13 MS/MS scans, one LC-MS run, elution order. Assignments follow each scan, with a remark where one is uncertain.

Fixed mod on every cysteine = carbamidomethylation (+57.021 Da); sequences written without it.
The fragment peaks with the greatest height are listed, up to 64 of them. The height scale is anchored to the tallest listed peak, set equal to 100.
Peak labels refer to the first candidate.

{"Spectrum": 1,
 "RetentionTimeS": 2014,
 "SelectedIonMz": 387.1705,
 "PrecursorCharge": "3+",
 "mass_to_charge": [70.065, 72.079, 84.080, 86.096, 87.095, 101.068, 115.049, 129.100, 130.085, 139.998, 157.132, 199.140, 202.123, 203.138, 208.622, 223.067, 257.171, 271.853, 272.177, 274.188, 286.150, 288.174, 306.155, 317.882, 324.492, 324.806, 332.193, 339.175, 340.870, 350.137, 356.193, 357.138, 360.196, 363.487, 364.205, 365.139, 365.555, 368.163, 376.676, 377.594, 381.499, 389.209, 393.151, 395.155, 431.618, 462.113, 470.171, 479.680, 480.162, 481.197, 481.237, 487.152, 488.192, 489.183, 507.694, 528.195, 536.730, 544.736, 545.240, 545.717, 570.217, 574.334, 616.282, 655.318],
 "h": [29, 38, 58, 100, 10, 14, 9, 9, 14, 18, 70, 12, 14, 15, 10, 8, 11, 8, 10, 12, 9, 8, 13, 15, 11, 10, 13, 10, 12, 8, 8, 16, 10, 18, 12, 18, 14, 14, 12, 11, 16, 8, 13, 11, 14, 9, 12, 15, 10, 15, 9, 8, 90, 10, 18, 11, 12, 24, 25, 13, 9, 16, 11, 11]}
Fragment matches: -
Plausible peptides: unknown
Precursor neutral mass: 1158.490 Da

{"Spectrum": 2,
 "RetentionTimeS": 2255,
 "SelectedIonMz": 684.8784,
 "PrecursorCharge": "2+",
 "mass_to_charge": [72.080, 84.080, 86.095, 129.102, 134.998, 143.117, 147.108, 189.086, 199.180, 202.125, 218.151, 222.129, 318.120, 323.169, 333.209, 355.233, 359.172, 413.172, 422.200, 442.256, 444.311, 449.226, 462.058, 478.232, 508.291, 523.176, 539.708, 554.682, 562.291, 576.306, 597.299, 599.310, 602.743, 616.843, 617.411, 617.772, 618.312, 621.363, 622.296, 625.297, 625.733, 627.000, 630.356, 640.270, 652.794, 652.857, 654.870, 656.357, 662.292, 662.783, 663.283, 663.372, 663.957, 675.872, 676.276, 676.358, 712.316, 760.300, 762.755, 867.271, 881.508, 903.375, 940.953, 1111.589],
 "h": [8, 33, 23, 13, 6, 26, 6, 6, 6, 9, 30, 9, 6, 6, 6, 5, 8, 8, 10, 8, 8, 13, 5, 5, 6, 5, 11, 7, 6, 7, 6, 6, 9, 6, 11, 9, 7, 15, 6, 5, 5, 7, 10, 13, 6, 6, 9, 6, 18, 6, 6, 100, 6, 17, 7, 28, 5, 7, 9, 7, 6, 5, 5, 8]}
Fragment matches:
immonium K-NH3: 84.080
immonium L/I: 86.095
y1-H2O: 129.102
a2: 143.117
y1: 147.108
y2: 218.151
y4: 444.311
b10++: 576.306
b6: 625.297
y11++: 656.357
prec-H2O++: 675.872
prec-NH3++: 676.358
y7: 881.508
y9: 1111.589
Plausible peptides:
  GLSTEHEK[+43.0058]LLAK [60%]
Precursor neutral mass: 1367.742 Da

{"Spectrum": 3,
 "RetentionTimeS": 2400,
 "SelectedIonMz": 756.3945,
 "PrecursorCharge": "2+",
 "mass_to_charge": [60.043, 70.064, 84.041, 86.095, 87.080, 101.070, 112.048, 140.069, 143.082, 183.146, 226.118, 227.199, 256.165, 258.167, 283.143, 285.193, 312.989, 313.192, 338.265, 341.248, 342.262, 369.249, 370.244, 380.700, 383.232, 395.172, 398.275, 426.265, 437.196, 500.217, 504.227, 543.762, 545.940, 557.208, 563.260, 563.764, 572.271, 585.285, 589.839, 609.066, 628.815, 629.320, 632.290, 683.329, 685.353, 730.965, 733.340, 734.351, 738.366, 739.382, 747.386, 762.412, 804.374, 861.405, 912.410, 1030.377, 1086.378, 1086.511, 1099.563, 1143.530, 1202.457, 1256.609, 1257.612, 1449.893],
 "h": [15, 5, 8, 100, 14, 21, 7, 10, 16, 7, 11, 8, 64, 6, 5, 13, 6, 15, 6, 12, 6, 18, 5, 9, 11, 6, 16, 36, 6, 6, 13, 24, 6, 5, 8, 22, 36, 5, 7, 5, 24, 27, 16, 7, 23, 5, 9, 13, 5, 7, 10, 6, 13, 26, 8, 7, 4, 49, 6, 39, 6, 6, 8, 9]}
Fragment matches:
immonium P: 70.064
immonium L/I: 86.095
immonium Q: 101.070
b2: 143.082
internal PQ: 226.118
b3: 256.165
b4: 369.249
a5: 398.275
b5: 426.265
y11++: 543.762
y12-H2O++: 563.260
y12-NH3++: 563.764
y12++: 572.271
y13++: 628.815
y13++ isotope: 629.320
y6: 632.290
y14++: 685.353
y7: 733.340
prec-H2O++: 747.386
b9-NH3: 762.412
y8: 804.374
y9: 861.405
y11: 1086.511
y12: 1143.530
y13: 1256.609
y13 isotope: 1257.612
Plausible peptides:
  AAILGPQGATGAEAER [99%]
Formula: C63H106N20O23 | Precursor neutral mass: 1510.774 Da

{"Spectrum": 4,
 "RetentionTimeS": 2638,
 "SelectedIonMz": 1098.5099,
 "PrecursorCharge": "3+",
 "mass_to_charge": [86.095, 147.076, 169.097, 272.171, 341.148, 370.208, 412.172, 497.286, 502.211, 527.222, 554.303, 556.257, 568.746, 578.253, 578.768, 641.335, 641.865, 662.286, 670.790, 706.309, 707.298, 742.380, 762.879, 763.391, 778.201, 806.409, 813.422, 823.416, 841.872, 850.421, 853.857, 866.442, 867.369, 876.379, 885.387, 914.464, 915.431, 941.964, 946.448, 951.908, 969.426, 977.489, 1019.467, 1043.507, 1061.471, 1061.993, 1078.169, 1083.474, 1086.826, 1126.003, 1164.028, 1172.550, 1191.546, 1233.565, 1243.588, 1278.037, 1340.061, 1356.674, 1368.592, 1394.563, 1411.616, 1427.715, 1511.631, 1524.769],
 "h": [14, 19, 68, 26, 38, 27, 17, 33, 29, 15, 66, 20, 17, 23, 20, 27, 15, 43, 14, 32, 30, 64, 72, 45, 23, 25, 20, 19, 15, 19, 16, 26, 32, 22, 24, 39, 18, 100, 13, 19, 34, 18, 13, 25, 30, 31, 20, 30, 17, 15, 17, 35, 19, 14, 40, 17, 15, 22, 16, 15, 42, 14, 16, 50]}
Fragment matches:
immonium L/I: 86.095
internal AP: 169.097
y2: 272.171
y4: 497.286
y5: 554.303
b10-H2O++: 568.746
y6: 641.335
b12-NH3++: 662.286
b12++: 670.790
b13++: 706.309
y7: 742.380
y15++: 762.879
y16++: 806.409
y8: 813.422
b16++: 841.872
b17-H2O++: 876.379
b17++: 885.387
y9: 914.464
y19++: 941.964
b19++: 969.426
y20++: 977.489
y10: 1043.507
b21++: 1061.471
y22-NH3++: 1061.993
b9: 1083.474
b22++: 1126.003
y11: 1172.550
y12: 1243.588
y13: 1356.674
b13-NH3: 1394.563
b13: 1411.616
y14: 1427.715
y15: 1524.769
Plausible peptides:
  EK[+43.0058]THQEATDAGEAPSSSPALAEETATSGPQPR [25%]
  [+43.0058]-EKTHQEATDAGEAPSSSPALAEETATSGPQPR [25%]
Same sequence; the site is what is uncertain.
Precursor neutral mass: 3292.508 Da

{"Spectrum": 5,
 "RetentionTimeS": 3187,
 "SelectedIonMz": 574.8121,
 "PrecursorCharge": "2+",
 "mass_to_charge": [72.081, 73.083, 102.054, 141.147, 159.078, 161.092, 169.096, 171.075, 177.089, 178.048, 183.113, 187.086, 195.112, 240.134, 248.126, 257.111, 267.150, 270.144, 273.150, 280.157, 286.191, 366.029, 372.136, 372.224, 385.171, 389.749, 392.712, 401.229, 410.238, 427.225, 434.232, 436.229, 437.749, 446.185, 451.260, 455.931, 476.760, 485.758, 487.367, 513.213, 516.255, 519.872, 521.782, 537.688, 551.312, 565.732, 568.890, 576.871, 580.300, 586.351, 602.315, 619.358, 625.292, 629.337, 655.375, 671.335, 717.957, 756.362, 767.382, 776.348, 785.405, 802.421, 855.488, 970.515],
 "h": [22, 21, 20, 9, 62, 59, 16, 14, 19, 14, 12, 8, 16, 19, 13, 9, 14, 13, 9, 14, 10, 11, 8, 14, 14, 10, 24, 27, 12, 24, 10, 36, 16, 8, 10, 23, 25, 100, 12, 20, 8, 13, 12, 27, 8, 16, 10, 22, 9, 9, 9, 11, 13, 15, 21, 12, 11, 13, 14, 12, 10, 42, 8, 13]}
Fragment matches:
immonium V: 72.081
immonium E: 102.054
y2: 161.092
y3: 248.126
b3: 372.224
b7-H2O++: 392.712
b8++: 451.260
b9-H2O++: 485.758
b10-NH3++: 521.782
b5: 586.351
b6-H2O: 655.375
b7-NH3: 785.405
b7: 802.421
b9-H2O: 970.515
Plausible peptides:
  TK[+43.0058]VTLSEVSAA [75%]
  [+43.0058]-TKVTLSEVSAA [15%]
Same sequence; the site is what is uncertain.
Precursor neutral mass: 1147.610 Da

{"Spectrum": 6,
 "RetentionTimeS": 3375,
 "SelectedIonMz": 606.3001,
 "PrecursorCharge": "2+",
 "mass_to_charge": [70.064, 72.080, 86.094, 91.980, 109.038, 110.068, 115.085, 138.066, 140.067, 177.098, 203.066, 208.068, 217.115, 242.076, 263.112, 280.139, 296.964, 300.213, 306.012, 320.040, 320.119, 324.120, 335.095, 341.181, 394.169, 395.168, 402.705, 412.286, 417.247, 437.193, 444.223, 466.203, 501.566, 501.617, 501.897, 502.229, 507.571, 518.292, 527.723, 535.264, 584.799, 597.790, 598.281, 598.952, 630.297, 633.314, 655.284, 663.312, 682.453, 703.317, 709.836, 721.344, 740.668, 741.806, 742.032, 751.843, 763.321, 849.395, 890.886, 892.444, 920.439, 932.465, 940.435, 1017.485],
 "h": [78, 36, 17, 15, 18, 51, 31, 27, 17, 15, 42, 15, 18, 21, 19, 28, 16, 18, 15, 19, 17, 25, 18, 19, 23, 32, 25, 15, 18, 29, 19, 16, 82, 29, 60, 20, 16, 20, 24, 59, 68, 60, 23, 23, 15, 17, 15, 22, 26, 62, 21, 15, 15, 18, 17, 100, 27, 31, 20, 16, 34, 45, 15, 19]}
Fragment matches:
immonium V: 72.080
immonium L/I: 86.094
a1: 115.085
b2: 280.139
b3: 395.168
y3: 417.247
b4: 466.203
y4: 518.292
y9++: 535.264
prec-NH3++: 597.790
y5: 633.314
y8: 932.465
Plausible peptides:
  [+43.0058]-VHDALDTIER [85%]
Formula: C50H82N16O19 | Precursor neutral mass: 1210.586 Da

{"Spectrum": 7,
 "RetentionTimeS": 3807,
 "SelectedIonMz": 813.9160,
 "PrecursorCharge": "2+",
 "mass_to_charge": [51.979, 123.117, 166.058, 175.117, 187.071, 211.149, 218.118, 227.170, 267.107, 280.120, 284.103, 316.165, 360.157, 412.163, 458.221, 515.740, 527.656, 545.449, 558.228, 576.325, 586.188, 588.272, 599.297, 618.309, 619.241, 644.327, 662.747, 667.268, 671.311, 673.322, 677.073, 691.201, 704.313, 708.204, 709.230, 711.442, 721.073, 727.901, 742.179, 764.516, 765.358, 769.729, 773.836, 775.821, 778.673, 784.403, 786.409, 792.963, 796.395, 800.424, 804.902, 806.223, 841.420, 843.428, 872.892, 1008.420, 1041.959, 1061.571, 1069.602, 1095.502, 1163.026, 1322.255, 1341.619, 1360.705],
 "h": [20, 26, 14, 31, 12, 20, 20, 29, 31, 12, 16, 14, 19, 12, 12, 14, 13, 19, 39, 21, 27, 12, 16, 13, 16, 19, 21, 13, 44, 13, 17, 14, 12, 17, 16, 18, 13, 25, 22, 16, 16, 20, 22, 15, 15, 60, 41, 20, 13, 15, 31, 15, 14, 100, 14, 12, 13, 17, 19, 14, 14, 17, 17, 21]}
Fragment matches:
y1: 175.117
b2: 267.107
b3-H2O: 412.163
b4: 558.228
b5: 671.311
b6: 784.403
y8: 786.409
prec-H2O++: 804.902
b7: 841.420
y9: 843.428
y11: 1069.602
y13: 1360.705
Plausible peptides:
  [+27.9949]-HTYQLLGPDGSVVGR [35%]
Precursor neutral mass: 1625.817 Da

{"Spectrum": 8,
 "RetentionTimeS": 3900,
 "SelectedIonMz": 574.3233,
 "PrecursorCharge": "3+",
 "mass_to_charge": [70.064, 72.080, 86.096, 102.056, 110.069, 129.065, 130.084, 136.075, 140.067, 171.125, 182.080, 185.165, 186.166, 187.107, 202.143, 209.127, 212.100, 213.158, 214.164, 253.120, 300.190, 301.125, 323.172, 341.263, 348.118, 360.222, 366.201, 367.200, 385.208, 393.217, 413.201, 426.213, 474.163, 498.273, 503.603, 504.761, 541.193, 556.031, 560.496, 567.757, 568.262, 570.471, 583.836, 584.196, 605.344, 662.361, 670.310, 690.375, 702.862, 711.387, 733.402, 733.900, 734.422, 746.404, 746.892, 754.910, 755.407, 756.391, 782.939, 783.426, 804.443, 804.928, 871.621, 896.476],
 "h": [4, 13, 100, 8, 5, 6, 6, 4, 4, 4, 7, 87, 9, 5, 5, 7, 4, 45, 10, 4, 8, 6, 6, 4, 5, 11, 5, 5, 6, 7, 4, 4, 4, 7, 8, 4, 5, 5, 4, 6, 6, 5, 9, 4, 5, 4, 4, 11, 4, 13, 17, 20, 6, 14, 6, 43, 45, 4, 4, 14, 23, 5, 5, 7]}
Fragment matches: -
Plausible peptides: unassigned
Precursor neutral mass: 1719.948 Da

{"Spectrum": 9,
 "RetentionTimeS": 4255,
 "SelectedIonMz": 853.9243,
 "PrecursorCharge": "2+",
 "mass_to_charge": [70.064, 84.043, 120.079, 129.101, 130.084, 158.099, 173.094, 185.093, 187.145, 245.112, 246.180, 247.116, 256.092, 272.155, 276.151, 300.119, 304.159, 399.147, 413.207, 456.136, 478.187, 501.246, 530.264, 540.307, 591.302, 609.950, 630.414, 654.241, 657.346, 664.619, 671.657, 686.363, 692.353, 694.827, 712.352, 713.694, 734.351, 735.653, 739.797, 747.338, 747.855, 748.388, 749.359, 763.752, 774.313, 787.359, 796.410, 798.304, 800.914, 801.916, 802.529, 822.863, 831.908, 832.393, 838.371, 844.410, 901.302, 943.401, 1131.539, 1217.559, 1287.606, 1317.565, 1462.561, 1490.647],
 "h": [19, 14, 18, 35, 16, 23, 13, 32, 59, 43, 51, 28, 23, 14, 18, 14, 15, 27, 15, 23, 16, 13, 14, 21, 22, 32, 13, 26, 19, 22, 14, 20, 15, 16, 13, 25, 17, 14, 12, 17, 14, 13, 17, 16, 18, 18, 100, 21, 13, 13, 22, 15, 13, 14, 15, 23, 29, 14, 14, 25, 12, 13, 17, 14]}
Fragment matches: -
Plausible peptides: no peptide assigned
Precursor neutral mass: 1705.834 Da

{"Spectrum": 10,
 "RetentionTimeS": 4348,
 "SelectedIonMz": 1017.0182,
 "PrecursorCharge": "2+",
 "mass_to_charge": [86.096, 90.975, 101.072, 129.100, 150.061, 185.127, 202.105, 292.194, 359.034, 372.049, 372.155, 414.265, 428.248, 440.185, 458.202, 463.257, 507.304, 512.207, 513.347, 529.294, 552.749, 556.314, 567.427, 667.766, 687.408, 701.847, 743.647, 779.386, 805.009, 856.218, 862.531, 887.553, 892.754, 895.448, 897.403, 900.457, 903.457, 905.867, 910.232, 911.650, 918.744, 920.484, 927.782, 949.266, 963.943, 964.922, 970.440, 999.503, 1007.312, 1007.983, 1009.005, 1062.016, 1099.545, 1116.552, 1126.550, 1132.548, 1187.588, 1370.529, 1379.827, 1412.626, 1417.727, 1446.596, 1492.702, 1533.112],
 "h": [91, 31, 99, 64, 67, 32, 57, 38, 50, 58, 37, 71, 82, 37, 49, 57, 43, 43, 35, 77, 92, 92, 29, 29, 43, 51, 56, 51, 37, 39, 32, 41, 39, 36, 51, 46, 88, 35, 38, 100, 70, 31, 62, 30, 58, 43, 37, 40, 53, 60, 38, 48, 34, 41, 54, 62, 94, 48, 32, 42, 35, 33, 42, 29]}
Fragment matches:
immonium L/I: 86.096
b4: 428.248
y5: 687.408
y9: 1116.552
y10: 1187.588
y13: 1492.702
Plausible peptides:
  VSQLLSSMADEGQVEK[+43.0058]LR [40%]
Precursor neutral mass: 2032.022 Da

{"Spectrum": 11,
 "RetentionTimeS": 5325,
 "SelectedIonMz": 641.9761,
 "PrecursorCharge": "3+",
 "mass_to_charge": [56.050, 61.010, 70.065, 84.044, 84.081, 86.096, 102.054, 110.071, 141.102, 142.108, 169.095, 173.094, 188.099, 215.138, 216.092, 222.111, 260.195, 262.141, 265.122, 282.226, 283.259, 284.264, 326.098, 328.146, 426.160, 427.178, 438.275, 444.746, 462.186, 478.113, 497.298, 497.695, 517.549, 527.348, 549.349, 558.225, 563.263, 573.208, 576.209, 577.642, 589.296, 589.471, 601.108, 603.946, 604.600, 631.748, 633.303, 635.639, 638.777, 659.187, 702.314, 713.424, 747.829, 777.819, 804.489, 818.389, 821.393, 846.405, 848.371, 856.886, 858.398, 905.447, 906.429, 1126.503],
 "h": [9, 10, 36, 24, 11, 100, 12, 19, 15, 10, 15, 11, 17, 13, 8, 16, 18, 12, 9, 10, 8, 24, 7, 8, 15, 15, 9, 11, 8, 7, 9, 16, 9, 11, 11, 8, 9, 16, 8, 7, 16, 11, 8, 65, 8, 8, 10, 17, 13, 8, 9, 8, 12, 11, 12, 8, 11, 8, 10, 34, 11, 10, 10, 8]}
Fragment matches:
immonium E-H2O: 84.044
immonium K-NH3: 84.081
immonium L/I: 86.096
immonium E: 102.054
y8++: 444.746
b14++: 747.829
y17++: 905.447
Plausible peptides:
  NAAANEDAIKETVEAAIR + a calcium ion in place of two protons (+37.947 Da) (site open) [20%]
  YLAGDTDDETVREAVNR [10%]
More than one sequence is compatible with the scan.
Precursor neutral mass: 1922.906 Da

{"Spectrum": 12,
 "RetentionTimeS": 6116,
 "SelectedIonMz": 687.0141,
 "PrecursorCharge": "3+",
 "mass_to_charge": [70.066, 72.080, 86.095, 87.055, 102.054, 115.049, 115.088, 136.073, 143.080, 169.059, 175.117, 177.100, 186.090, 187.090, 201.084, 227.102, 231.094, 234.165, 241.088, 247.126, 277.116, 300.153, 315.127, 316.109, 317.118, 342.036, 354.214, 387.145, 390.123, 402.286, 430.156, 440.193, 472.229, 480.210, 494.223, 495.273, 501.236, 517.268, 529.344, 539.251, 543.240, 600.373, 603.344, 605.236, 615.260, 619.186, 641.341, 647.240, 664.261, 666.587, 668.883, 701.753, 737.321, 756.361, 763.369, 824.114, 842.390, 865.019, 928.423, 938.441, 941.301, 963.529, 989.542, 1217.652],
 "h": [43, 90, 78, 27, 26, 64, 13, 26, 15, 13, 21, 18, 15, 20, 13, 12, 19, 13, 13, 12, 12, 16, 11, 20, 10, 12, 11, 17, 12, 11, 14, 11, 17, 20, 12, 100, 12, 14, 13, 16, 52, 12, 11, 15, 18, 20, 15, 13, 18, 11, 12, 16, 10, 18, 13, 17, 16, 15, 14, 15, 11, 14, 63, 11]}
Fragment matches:
immonium P: 70.066
immonium V: 72.080
immonium L/I: 86.095
a1: 87.055
immonium E: 102.054
b1: 115.049
immonium Y: 136.073
y1: 175.117
b2: 186.090
internal PE: 227.102
internal DLA: 300.153
b3: 315.127
b4: 430.156
y8++: 495.273
y4: 529.344
b5: 543.240
y5: 600.373
b8: 842.390
y8: 989.542
y10: 1217.652
Plausible peptides:
  [+43.0058]-AAEDLADIEVPEYAQIIR [90%]
Formula: C90H143N23O32 | Precursor neutral mass: 2058.020 Da

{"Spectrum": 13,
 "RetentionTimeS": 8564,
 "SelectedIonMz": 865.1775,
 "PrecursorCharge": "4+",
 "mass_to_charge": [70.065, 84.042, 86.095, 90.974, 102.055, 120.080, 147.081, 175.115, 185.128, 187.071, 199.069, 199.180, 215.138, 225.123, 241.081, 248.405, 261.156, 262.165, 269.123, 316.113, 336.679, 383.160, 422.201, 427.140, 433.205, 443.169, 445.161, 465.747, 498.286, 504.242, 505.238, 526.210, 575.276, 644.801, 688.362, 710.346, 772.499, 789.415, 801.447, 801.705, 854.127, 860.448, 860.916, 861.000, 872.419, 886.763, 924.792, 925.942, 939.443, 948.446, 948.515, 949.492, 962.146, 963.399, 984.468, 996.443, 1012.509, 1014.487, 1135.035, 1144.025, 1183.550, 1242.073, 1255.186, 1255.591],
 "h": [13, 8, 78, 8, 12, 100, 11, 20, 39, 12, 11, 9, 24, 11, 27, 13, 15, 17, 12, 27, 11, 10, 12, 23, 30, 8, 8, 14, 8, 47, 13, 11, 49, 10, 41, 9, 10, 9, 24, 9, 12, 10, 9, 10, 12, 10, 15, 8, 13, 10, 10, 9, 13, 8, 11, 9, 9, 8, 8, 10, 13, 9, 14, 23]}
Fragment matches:
immonium L/I: 86.095
a1: 102.055
immonium F: 120.080
internal IA: 185.128
internal EG: 187.071
a2: 215.138
b2-H2O: 225.123
internal EEG: 316.113
y3: 433.205
y4: 504.242
y5: 575.276
y6: 688.362
y7: 801.447
prec-NH3++++: 860.916
y8: 948.515
y18-NH3++: 1012.509
b22++: 1255.591
Plausible peptides:
  ELESK[+43.0058]LETVESELHDIAVEEGEFLLAAEER [30%]
Precursor neutral mass: 3456.681 Da

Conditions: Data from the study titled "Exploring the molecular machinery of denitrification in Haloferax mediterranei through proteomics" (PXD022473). Biological source: Haloferax mediterranei ATCC 33500. Sample conditions: strain: R-4 (ATCC 33500); material: membrane fraction (detergent micelles); genotype: wild type; treatment: anaerobic with 50 mM nitrate (denitrifying); time: 6 days anaerobic incubation; medium: 20% salt water with 0.5% yeast extract; extract: Triton X-100 solubilised membrane proteins; method: reversed-phase peptide LC, positive ESI QTOF, Auto MS/MS. The sample was digested using trypsin. Fragmentation method: CID.